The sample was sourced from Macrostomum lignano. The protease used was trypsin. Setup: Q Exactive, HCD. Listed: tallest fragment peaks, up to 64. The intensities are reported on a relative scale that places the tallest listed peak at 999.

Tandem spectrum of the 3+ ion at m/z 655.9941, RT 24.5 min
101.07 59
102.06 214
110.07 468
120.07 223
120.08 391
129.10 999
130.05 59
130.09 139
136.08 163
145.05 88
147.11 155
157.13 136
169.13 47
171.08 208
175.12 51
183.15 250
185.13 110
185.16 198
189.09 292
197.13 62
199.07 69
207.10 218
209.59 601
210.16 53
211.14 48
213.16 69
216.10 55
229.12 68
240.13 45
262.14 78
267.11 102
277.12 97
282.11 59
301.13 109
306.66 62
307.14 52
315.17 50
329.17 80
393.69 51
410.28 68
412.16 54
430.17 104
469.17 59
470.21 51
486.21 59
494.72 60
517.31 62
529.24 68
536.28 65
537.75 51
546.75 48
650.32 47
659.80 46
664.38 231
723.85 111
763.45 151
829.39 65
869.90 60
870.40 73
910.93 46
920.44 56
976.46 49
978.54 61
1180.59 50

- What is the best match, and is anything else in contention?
  KVEYHESDSQVFRVDK
Assignment confidence: almost certain
Runners-up: none close

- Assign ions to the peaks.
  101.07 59 immonium Q
102.06 214 immonium E
110.07 468 immonium H
120.07 223 ?
120.08 391 immonium F
129.10 999 y1-H2O
130.05 59 ?
130.09 139 y1-NH3
136.08 163 immonium Y
145.05 88 ?
147.11 155 y1
157.13 136 ?
169.13 47 ?
171.08 208 ?
175.12 51 ?
183.15 250 ?
185.13 110 ?
185.16 198 ?
189.09 292 ?
197.13 62 ?
199.07 69 ?
207.10 218 ?
209.59 601 ?
210.16 53 b2-H2O
211.14 48 b2-NH3
213.16 69 ?
216.10 55 ?
229.12 68 ?
240.13 45 ?
262.14 78 y2
267.11 102 ?
277.12 97 ?
282.11 59 ?
301.13 109 ?
306.66 62 ?
307.14 52 ?
315.17 50 ?
329.17 80 b5++
393.69 51 b6++
410.28 68 ?
412.16 54 internal EYH-H2O
430.17 104 internal EYH
469.17 59 internal HESD
470.21 51 ?
486.21 59 b8-NH3++
494.72 60 b8++
517.31 62 y4
529.24 68 b9-H2O++
536.28 65 ?
537.75 51 ?
546.75 48 ?
650.32 47 p-NH3+++
659.80 46 ?
664.38 231 y5
723.85 111 y12++
763.45 151 y6
829.39 65 ?
869.90 60 y14++
870.40 73 y14++ M+1
910.93 46 y15-NH3++
920.44 56 ?
976.46 49 ?
978.54 61 y8
1180.59 50 y10

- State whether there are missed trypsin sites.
  After K1 and R13; 2 in total.

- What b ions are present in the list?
  b5, b6 and b8.

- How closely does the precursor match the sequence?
  Since the calculated m/z is 655.9937, the error works out to +0.6 ppm.